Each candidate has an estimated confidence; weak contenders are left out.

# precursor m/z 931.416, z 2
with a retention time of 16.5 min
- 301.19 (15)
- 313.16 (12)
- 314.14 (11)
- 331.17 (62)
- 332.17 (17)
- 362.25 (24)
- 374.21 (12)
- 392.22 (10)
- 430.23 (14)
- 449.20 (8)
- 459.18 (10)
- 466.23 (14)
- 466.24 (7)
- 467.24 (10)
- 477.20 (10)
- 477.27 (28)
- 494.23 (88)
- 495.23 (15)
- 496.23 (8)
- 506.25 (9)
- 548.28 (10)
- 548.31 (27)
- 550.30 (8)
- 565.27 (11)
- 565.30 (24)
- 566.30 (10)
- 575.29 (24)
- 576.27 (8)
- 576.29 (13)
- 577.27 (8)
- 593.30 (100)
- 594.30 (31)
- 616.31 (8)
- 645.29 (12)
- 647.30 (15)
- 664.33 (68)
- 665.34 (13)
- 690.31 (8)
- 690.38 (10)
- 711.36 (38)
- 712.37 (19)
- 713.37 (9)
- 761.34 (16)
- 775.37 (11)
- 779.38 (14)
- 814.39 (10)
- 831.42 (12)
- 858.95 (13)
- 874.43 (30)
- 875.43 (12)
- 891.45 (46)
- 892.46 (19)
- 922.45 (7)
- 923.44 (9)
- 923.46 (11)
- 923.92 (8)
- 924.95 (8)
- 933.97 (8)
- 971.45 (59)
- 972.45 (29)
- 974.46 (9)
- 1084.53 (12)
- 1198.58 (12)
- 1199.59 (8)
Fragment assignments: 593.30 b5; 494.23 b4; 664.33 b6; 331.17 b3; 711.36 y6; 594.30 b5 isotope; 874.43 b8-H2O; 477.27 y4; 548.31 y5; 565.30 a5; 362.25 y3; 575.29 b5-H2O; 712.37 y6 isotope; 761.34 b7-H2O; 495.23 b4 isotope; 647.30 b6-NH3; 466.23 a4; 779.38 b7; 665.34 b6 isotope; 1198.58 y10; 313.16 b3-H2O; 1199.59 y10 isotope; 922.45 precursor-H2O^2+
Peptide matches:
1. SNEYVAN(+0.98)IC(+57.02)VYADQSK: 50%
Measured neutral mass: 1860.817 Da

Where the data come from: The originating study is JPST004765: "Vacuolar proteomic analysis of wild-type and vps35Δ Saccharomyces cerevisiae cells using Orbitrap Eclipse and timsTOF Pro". The sample was prepared from Saccharomyces cerevisiae. Experimental condition: strain: BY4741; material: isolated vacuoles; genotype: vps35 deletion; time: stationary phase. Enzymatic digestion was performed using trypsin. Low-resolution MS/MS; allow 0.5 m/z on fragment masses.